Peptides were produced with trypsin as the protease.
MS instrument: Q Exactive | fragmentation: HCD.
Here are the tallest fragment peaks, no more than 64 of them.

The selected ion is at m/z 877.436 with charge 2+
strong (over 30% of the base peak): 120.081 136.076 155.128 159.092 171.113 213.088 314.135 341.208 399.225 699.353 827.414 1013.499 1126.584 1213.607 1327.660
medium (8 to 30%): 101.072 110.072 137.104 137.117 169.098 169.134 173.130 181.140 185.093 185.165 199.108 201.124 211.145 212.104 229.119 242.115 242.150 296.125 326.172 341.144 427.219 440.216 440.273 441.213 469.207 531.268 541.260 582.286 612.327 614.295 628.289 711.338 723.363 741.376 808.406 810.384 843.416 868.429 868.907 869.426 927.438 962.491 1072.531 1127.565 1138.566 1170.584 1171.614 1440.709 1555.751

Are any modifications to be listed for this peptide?
Yes, it bears a heavy SILAC label on K15.

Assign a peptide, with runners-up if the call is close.
TPDINSLWQSGDVWK(+8)
Chance of being right: 99%
Competing matches: nothing close

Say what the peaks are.
101.072 [imm. Q]; 137.117 [y1-H2O]; 155.128 [y1]; 159.092 [imm. W]; 171.113 [a2]; 173.130 [internal SL-CO]; 185.093 [internal PD-CO]; 199.108 [b2]; 201.124 [internal SL]; 213.088 [internal PD]; 229.119 [internal DI]; 296.125 [b3-H2O]; 314.135 [b3]; 326.172 [internal PDI]; 341.208 [y2]; 399.225 [a4]; 427.219 [b4]; 440.216 [internal PDIN]; 440.273 [y3]; 541.260 [b5]; 612.327 [y5]; 628.289 [b6]; 699.353 [y6]; 723.363 [b7-H2O]; 741.376 [b7]; 810.384 [y7-NH3]; 827.414 [y7]; 868.429 [precursor-H2O^2]; 868.907 [precursor-NH3^2]; 1013.499 [y8]; 1126.584 [y9]; 1213.607 [y10]; 1327.660 [y11]; 1440.709 [y12]; 1555.751 [y13]

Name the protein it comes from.
Sterile alpha motif domain-containing protein 9 (SAMD9, Q5K651), residues 1505 to 1519.

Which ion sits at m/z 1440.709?
The ion y12 gives the peak at m/z 1440.709; it corresponds to the last 12 residues (INSLWQSGDVWK), charge 1+.

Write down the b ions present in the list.
b2, b3, b4, b5, b6 and b7.